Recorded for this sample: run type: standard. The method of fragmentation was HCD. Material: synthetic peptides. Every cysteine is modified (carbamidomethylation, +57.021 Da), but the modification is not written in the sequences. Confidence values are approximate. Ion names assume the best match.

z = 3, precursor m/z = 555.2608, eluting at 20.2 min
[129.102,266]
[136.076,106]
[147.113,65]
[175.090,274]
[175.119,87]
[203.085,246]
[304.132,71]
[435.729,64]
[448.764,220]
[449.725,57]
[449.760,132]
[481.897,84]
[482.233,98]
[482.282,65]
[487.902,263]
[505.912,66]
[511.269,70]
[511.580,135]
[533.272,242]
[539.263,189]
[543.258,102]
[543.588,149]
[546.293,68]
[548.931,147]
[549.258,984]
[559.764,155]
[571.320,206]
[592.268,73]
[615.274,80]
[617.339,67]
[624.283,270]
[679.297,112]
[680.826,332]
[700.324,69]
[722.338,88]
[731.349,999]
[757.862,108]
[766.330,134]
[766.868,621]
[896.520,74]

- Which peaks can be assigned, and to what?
  175.119 → y_1
592.268 → y_4
679.297 → y_5
766.330 → y_6
559.764 → y_9++
624.283 → y_10++
680.826 → y_11++
731.349 → y_12++
487.902 → y_12+++
766.868 → y_13++
511.580 → y_13+++
203.085 → b_2
304.132 → b_3
449.725 → b_8++
615.274 → y_10-H2O++
722.338 → y_12-H2O++
757.862 → y_13-H2O++
175.090 → a_2
549.258 → prec-H2O+++
482.233 → internal EKSH

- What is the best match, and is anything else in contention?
  MATLEKSHSSACWR
Reliability: 99%